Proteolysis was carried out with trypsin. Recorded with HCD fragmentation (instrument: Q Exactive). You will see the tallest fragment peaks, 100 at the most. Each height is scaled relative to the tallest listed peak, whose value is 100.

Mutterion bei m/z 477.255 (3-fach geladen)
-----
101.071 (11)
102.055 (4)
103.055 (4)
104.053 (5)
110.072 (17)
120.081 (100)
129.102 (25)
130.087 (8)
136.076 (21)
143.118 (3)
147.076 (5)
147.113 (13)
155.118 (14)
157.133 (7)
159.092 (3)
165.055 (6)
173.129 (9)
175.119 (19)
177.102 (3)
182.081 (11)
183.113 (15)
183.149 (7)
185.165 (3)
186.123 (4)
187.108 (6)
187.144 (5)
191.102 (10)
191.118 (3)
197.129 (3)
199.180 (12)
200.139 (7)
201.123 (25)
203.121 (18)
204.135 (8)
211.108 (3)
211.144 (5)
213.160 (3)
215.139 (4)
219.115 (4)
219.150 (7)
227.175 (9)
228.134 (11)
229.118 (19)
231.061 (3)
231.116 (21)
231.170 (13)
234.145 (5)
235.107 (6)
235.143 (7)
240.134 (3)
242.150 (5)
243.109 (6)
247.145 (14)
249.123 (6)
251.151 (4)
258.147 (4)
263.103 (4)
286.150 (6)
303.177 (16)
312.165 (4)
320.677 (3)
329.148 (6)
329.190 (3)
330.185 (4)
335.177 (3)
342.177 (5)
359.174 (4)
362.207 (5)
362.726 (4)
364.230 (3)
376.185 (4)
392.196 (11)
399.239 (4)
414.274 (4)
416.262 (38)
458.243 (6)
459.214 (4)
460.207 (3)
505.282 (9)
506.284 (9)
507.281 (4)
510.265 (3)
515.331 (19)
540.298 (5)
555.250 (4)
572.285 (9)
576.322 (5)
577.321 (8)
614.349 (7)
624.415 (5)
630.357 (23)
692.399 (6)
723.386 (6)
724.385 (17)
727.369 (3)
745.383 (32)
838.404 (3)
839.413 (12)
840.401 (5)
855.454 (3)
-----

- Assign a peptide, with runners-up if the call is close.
  VMVQNIDDVLQR
Confidence in the match: high

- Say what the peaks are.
  101.071	imm(Q)
104.053	imm(M)
175.119	y1
203.121	a2
231.116	b2
286.150	y2-NH3
303.177	y2
330.185	b3
342.177	int. VQN
359.174	int. MVQ
399.239	y3-NH3
416.262	y3
458.243	b4
515.331	y4
572.285	b5
630.357	y5
727.369	y6-H2O
745.383	y6

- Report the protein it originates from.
  Vesicle-trafficking protein SEC22b (NEMVEDRAFT_v1g165401, A7S1V0), residues 148 to 159.

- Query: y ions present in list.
  y1, y2, y3, y4, y5 and y6.